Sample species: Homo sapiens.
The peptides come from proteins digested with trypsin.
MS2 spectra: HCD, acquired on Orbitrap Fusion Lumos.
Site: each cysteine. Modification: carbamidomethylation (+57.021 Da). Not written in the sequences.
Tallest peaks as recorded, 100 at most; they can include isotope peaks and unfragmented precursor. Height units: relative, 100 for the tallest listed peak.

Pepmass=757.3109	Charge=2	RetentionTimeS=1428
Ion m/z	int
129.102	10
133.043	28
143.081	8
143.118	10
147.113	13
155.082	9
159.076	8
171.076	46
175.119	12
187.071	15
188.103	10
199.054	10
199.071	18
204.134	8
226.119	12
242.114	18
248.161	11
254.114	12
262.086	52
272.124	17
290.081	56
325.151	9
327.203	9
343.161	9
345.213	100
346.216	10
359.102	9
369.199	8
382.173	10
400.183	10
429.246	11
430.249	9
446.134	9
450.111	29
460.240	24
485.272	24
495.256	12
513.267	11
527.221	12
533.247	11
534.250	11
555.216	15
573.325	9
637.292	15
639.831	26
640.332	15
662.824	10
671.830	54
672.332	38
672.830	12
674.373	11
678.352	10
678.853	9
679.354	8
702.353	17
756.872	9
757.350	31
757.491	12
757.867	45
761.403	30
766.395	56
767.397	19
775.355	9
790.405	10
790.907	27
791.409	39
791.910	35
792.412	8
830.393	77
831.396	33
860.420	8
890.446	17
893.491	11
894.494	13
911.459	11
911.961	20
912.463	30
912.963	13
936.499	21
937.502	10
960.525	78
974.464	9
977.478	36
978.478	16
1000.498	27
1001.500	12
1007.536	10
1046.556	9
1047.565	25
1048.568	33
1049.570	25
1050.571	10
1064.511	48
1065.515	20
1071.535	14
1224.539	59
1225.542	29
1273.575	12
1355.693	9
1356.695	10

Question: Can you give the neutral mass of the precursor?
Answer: Neutral mass = 2 × (m/z − 1.00728) = 1512.607 Da.

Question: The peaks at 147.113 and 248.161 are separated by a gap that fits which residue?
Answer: Subtraction gives 101.048, which matches the residue mass of threonine (T) (101.048).

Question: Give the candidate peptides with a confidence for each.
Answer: {"CECSSESTLDPTK": "99%"}

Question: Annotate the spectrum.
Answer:
  345.21 y3
  1224.54 y11
  290.08 b2
  262.09 a2
  1064.51 y10
  977.48 y9
  761.40 y7
  1225.54 y11 iso1
  450.11 b3
  133.04 a1
  460.24 y4
  1065.52 y10 iso1
  890.45 y8
  978.48 y9 iso1
  147.11 y1
  248.16 y2
  674.37 y6
  346.22 y3 iso1
  129.10 y1-H2O
  327.20 y3-H2O
  573.33 y5